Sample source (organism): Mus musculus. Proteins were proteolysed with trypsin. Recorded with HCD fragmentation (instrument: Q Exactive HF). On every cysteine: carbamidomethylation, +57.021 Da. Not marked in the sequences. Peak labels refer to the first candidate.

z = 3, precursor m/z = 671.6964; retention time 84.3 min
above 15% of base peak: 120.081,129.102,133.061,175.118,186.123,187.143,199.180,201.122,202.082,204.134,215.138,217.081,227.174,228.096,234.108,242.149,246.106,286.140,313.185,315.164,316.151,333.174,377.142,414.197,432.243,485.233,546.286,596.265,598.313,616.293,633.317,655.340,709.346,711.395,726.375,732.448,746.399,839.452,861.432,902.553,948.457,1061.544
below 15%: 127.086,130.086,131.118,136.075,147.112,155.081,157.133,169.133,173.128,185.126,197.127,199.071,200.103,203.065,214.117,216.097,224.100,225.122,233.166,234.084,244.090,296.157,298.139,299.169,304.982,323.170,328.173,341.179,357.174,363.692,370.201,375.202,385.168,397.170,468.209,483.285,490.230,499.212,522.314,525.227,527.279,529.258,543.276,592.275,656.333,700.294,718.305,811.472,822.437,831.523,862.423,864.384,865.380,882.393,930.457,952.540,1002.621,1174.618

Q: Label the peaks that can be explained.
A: 147.112 is y1, 204.134 is y2, 333.174 is y3, 432.243 is y4, 546.286 is y5, 633.317 is y6, 746.399 is y7, 861.432 is y8, 948.457 is y9, 1061.544 is y10, 1174.618 is y11, 242.149 is b2, 357.174 is b3, 414.197 is b4, 527.279 is b5, 655.340 is b6, 726.375 is b7, 839.452 is b8, 952.540 is b9, 129.102 is y1-H2O, 130.086 is y1-NH3, 186.123 is y2-H2O, 315.164 is y3-H2O, 316.151 is y3-NH3, 529.258 is y5-NH3, 616.293 is y6-NH3, 930.457 is y9-H2O, 225.122 is b2-NH3, 397.170 is b4-NH3, 709.346 is b7-NH3, 822.437 is b8-NH3, 157.133 is internal AL-CO, 173.128 is internal IS-CO, 185.126 is internal AL, 199.180 is internal LL-CO, 200.103 is internal QA, 201.122 is internal IS, 202.082 is internal SN, 203.065 is internal SD, 214.117 is internal NV, 216.097 is internal QN(+0.98)-CO, 227.174 is internal LL, 244.090 is internal QN(+0.98), 286.140 is internal N(+0.98)GL, 299.169 is internal GLQ, 313.185 is internal LQA

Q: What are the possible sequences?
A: LQN(+0.98)GLQALLISDLSNVEGK
ID confidence: 0.98
Other contenders: nothing close

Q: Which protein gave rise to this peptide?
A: Nardilysin (Nrdc, Q8BHG1), residues 115 to 133.

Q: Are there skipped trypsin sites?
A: The peptide contains none.